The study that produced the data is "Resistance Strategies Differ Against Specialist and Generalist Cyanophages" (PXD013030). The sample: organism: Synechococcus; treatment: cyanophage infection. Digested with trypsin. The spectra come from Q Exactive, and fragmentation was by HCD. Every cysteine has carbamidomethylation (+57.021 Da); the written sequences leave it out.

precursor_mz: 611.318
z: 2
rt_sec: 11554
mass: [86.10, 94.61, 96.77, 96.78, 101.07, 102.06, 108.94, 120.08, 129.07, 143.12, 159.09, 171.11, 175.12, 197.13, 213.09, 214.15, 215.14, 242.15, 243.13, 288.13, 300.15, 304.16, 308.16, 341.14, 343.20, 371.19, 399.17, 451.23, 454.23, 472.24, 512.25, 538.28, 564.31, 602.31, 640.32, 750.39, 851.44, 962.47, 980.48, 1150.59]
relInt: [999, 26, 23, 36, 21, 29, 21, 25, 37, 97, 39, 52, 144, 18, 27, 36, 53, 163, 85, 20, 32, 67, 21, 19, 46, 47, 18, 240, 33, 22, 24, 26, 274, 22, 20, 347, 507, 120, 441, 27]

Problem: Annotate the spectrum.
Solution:
* 86.10 = L/I immonium
* 101.07 = a2+
* 102.06 = E immonium
* 120.08 = F immonium
* 129.07 = b2+
* 143.12 = internal GI-CO
* 159.09 = W immonium
* 171.11 = internal GI
* 175.12 = y1+
* 214.15 = a3+
* 215.14 = internal IQ[Deamidated]-CO
* 242.15 = b3+
* 243.13 = internal IQ[Deamidated]
* 288.13 = internal TW
* 300.15 = internal GIQ[Deamidated]
* 304.16 = y2+
* 343.20 = a4+
* 371.19 = b4+
* 451.23 = y3+
* 454.23 = b5-H2O+
* 472.24 = b5+
* 538.28 = y8-H2O++
* 564.31 = y4+
* 602.31 = precursor-H2O++
* 750.39 = y5+
* 851.44 = y6+
* 962.47 = y7-H2O+
* 980.48 = y7+
* 1150.59 = y9+

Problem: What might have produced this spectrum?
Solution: AGIQ[Deamidated]TWLFER 0.99